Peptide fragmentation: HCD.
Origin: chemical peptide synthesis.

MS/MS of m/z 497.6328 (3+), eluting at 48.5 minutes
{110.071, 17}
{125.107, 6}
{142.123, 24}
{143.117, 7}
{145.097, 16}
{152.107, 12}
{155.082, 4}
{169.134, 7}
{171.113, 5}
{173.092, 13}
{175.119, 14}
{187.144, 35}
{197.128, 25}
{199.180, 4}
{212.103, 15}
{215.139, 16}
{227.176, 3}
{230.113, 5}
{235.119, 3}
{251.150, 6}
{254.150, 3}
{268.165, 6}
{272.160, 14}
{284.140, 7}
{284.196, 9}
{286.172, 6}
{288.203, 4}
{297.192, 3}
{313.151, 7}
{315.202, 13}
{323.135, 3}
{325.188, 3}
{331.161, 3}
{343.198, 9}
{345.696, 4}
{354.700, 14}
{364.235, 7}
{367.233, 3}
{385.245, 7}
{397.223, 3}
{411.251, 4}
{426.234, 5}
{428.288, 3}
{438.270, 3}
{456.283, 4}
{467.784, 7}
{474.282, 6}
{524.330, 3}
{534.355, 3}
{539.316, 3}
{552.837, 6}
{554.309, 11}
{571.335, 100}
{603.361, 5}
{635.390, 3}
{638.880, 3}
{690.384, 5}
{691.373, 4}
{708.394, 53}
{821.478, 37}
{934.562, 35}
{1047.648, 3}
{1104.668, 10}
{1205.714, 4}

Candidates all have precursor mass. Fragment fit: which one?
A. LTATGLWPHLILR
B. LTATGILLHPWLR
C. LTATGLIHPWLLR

Candidate B.

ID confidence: 99%
Peak labels: 175.119 y1; 288.203 y2; 474.282 y3; 571.335 y4; 708.394 y5; 354.700 y5^2; 821.478 y6; 934.562 y7; 467.784 y7^2; 1047.648 y8; 524.330 y8^2; 1104.668 y9; 552.837 y9^2; 1205.714 y10; 603.361 y10^2; 638.880 y11^2; 215.139 b2; 554.309 y4-17; 691.373 y5-17; 197.128 b2-18; 268.165 b3-18; 426.234 b5-18; 539.316 b6-18; 187.144 a2; 143.117 internal GI-28; 145.097 internal TA-28; 155.082 internal TA-18; 171.113 internal GI; 173.092 internal TA; 199.180 internal IL-28; 212.103 internal ATG-18; 227.176 internal IL; 230.113 internal ATG; 235.119 internal HP; 251.150 internal LH; 254.150 internal TGI-18; 272.160 internal TGI; 284.140 internal PW; 284.196 internal GIL; 331.161 internal TATG; 343.198 internal ATGI; 364.235 internal LLH; 385.245 internal TGIL; 397.223 internal PWL; 110.071 immonium H